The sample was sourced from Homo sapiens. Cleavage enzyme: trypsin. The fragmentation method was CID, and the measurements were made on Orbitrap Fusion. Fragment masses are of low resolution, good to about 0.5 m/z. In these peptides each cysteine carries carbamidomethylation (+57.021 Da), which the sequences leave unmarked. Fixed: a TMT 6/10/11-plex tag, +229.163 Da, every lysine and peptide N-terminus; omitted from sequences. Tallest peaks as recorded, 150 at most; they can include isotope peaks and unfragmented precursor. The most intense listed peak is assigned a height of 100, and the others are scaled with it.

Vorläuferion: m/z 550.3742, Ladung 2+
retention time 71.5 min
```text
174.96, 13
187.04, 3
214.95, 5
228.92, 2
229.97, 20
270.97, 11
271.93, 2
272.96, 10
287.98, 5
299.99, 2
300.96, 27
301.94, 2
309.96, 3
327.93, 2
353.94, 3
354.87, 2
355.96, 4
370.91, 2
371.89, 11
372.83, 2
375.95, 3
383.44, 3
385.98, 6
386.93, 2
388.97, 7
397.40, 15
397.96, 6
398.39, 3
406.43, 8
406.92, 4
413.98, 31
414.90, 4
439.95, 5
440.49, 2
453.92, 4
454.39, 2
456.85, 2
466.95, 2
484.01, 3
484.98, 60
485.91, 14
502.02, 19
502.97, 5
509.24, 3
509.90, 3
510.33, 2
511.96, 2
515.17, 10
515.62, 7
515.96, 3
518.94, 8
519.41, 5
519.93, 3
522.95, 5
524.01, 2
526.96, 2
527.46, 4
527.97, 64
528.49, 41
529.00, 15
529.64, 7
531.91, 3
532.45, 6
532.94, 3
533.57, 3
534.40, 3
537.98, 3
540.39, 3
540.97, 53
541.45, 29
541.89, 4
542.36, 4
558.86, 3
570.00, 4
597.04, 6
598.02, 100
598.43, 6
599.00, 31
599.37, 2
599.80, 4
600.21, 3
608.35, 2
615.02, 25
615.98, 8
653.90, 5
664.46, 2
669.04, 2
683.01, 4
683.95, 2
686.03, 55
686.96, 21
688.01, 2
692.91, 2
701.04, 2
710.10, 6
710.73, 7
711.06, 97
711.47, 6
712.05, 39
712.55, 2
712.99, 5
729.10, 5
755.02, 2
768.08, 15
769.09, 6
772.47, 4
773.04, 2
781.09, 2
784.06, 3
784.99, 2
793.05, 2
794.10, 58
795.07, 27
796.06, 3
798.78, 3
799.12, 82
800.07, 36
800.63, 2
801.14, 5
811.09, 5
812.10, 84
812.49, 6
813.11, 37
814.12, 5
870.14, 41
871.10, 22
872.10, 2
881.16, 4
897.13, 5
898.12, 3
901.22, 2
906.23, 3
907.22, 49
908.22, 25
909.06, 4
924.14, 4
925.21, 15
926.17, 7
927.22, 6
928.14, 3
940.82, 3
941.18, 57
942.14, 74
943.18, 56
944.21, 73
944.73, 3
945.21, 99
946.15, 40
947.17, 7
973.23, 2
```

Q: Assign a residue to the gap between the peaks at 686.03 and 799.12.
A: The distance between the peaks is 113.09, which fits the residue mass of leucine or isoleucine (L/I), 113.08.

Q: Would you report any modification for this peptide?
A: Modifications to report: none.

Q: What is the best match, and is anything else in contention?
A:
1. ALAILTLR (prob. 98%)

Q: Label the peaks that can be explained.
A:
174.96,y1
272.96,a1
287.98,y2
300.96,b1
371.89,y3-NH3
372.83,y3-NH3 iso1
385.98,a2
388.97,y3
413.98,b2
414.90,b2 iso1
466.95,b3-H2O
484.98,b3
485.91,b3 iso1
502.02,y4
502.97,y4 iso1
540.97,prec-H2O^2
597.04,y5-H2O
598.02,b4
615.02,y5
615.98,y5 iso1
686.03,y6
686.96,y6 iso1
711.06,b5
799.12,y7
800.07,y7 iso1
812.10,b6
907.22,b7-H2O
908.22,b7-H2O iso1
925.21,b7
926.17,b7 iso1

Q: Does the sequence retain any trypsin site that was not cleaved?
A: Missed sites: 0.

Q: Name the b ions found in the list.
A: b1, b2, b3, b4, b5, b6 and b7.